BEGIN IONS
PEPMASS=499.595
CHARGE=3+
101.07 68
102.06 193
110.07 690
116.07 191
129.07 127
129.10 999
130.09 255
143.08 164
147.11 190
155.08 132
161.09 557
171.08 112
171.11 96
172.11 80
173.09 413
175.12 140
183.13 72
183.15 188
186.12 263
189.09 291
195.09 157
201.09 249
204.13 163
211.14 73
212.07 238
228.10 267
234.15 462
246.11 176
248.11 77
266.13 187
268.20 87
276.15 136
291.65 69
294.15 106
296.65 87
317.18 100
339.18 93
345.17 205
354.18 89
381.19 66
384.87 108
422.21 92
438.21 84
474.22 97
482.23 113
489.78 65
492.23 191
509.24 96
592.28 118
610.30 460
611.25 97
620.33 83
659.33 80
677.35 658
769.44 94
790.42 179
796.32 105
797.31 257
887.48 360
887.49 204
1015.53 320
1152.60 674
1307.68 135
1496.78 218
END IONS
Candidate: TSGVHGAPLGKEESK
Reliability: 99%
Not ruled out: none
Explained intensity: 75%
Cleavages seen: 11 of 14
Protein: Transketolase (tkt, P45694)
Residues: 258-272
Stretches of unproven order: T1-S2, G6-A7
Assignments: y1 +K 147.11, y2 +S 234.15, y4 +EE 492.23, y5 +K 620.33, y6 +G 677.35, y6 2+ 339.18, y7 +L 790.42, y8 +P 887.49, y10 +GA 1015.53, y11 +H 1152.60, b2 +TS 189.09, b3 +G 246.11, b4 +V 345.17, b5 +H 482.23, b7 +GA 610.30, b8 2+ +P 354.18, y1-H2O 129.10, y1-NH3 130.09, y3-H2O 2+ 173.09, y4-H2O 474.22, y6-H2O 659.33, b2-H2O 171.08, b3-H2O 228.10, b7-H2O 592.28, b7-H2O 2+ 296.65, a2 161.09, a4 317.18, p 1496.78, internal GA-CO 101.07, internal GA 129.07, internal LG 171.11, internal PL-CO 183.15, internal GK 186.12, internal HG 195.09, internal PL 211.14, internal HGA 266.13, internal GVH 294.15, Imm-E 102.06, Imm-H 110.07

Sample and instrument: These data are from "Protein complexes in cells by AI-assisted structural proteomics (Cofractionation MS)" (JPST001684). The sample material stems from Bacillus subtilis subsp. subtilis str. 168. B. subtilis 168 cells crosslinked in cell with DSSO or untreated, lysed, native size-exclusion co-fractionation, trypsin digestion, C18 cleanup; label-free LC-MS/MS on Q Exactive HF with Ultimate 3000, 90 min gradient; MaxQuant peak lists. The proteins underwent trypsin digestion.